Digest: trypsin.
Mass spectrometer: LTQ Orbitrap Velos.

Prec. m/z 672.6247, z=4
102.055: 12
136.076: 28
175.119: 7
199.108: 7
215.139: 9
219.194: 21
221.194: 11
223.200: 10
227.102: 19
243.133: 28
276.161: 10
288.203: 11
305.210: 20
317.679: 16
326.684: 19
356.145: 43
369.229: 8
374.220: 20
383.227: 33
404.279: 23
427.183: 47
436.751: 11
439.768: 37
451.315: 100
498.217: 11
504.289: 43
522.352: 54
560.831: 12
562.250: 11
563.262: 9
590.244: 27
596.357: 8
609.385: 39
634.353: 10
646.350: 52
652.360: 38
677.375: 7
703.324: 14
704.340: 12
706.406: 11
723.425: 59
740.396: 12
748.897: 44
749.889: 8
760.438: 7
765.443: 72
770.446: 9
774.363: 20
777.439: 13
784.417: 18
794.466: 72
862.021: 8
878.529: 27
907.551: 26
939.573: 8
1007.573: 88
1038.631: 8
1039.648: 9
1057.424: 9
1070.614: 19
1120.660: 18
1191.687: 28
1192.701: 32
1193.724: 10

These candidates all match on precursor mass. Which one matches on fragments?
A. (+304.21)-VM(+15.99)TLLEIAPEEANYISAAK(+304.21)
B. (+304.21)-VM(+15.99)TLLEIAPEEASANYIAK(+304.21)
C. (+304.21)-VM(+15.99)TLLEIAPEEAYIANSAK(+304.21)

Option C: (+304.21)-VM(+15.99)TLLEIAPEEAYIANSAK(+304.21). For the b and y ions, the match counts are 12 for A, 12 for B and 16 for C.

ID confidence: 99%
Assignments: imm. E = 102.055 | imm. Y = 136.076 | int PE-28 = 199.108 | int TL = 215.139 | int PE = 227.102 | int LE = 243.133 | intact tag = 305.210 | int PEE = 356.145 | b1 = 404.279 | int APEE = 427.183 | y1 = 451.315 | y2 = 522.352 | int PEEAY = 590.244 | y3 = 609.385 | b3-18 = 634.353 | b3 = 652.360 | int PEEAYI = 703.324 | y4-17 = 706.406 | y4 = 723.425 | y11-17^2 = 740.396 | y11^2 = 748.897 | b4 = 765.443 | y5-17 = 777.439 | y12^2 = 784.417 | y5 = 794.466 | b5 = 878.529 | y6 = 907.551 | b6 = 1007.573 | y7 = 1070.614 | b7 = 1120.660 | b8 = 1191.687